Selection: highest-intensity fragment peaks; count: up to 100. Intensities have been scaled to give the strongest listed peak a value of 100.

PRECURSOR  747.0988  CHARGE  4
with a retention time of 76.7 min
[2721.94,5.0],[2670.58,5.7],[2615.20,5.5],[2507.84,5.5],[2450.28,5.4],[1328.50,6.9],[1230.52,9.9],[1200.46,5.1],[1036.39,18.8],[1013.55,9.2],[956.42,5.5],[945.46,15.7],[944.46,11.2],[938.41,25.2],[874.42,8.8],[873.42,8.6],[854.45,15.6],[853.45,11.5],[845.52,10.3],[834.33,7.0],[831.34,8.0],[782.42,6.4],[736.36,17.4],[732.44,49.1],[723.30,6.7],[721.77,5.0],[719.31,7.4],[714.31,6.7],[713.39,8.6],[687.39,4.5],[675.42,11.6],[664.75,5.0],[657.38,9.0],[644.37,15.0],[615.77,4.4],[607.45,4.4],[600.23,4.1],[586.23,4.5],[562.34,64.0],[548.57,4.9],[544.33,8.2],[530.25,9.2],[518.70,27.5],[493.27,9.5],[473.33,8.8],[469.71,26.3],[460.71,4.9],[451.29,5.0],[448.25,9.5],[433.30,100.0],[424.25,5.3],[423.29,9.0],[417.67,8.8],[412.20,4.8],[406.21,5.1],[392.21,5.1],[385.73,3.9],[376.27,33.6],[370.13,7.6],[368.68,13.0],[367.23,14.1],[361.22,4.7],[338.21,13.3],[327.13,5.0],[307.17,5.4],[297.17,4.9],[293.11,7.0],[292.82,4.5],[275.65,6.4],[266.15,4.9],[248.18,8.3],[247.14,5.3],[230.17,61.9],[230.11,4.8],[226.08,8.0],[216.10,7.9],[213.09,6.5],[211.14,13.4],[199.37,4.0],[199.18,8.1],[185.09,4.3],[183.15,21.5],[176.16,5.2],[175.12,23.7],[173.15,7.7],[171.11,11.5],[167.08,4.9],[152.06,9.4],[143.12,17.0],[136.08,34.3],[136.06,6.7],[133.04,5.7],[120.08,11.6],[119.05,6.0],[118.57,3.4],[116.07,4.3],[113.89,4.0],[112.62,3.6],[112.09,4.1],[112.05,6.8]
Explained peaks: y1 +K(+229.16) = 376.27, y2 +G = 433.30, y3 +E = 562.34, y4 +L = 675.42, y5 +G = 732.44, y6 +L = 845.52, b1 +(+229.16)-H = 367.23, b2 +G = 424.25, b5 +S(+79.97)GA = 719.31, b6 +D = 834.33, b6^2 = 417.67, b8 +SD = 1036.39, b8^2 = 518.70, b9^2 +Y = 600.23, b10 +E = 1328.50, b10^2 = 664.75, b11^2 +N = 721.77, y3-18 = 544.33, y12-17^2 = 713.39, b3-98 = 493.27, b3-98^2 = 247.14, b4-98^2 = 275.65, b6-98 = 736.36, b6-98^2 = 368.68, b7-98^2 = 412.20, b8-98 = 938.41, b8-98^2 = 469.71, b10-98 = 1230.52, b10-98^2 = 615.77, b12-98^2 = 723.30, int LG-28 = 143.12, int LG = 171.11, int PL-28 = 183.15, int DP-28 = 185.09, int PL = 211.14, int DP = 213.09, int NT = 216.10, int TQ = 230.11, int YE = 293.11, immonium Y = 136.08, cleaved tag = 230.17
Candidate sequences:
- (+229.16)-HGS(+79.97)GADSDYENTQSGDPLLGLEGK(+229.16) | 99%
Mods: a TMT 6/10/11-plex tag on the N-terminus, phosphorylation on S3 and a TMT 6/10/11-plex tag on K24
Theoretical neutral mass: 2984.3806 Da
Backbone bonds with an ion: 14 of 23
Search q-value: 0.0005
Source protein: ARF GTPase-activating protein GIT1 (GIT1, Q9Y2X7)
Location: 590-613
Measured neutral mass: 2984.366 Da
Stretches of unproven order: S3-A5, S7-D8, T12-L18

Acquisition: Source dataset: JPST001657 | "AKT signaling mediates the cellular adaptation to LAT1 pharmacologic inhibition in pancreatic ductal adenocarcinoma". The sample comes from Homo sapiens. Protein cleavage by trypsin. Spectrometer: Q Exactive.